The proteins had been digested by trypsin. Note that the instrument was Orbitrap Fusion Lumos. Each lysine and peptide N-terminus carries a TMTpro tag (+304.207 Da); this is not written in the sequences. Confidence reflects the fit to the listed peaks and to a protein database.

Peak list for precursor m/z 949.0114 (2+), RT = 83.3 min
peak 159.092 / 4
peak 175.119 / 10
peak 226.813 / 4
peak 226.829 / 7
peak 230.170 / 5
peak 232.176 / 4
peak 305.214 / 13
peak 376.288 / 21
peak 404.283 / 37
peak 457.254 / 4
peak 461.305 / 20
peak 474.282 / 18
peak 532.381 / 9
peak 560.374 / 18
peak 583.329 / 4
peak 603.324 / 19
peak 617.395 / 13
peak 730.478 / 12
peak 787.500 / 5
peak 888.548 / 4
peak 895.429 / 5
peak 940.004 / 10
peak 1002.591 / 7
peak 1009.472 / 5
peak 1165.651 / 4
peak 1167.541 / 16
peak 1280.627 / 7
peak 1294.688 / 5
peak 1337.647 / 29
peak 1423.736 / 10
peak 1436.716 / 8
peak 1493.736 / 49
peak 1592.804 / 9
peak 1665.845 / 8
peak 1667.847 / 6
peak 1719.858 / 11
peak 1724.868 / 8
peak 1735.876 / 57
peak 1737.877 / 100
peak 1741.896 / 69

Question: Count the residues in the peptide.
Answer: Residue count: 14.

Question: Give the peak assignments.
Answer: {"y1 +R": 175.119, "y3 +WL": 474.282, "y4 +E": 603.324, "y6 +YE": 895.429, "y7 +N": 1009.472, "y9 +GT": 1167.541, "y10 +L": 1280.627, "y11 +G": 1337.647, "y12 +V": 1436.716, "y13 +G": 1493.736, "b1 +V": 404.283, "b2 +G": 461.305, "b3 +V": 560.374, "b4 +G": 617.395, "b5 +L": 730.478, "b6 +G": 787.500, "b7 +T": 888.548, "b8 +N": 1002.591, "b9 +Y": 1165.651, "b10 +E": 1294.688, "b11 +E": 1423.736, "y3-NH3": 457.254, "b12-NH3": 1592.804, "a1": 376.288, "a3": 532.381, "prec-H2O++": 940.004, "imm(W)": 159.092, "tag ion": 305.214}

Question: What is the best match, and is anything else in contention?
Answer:
1) VGVGLGTNYEEWLR - high, 99%

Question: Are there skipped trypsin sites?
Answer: Zero missed sites.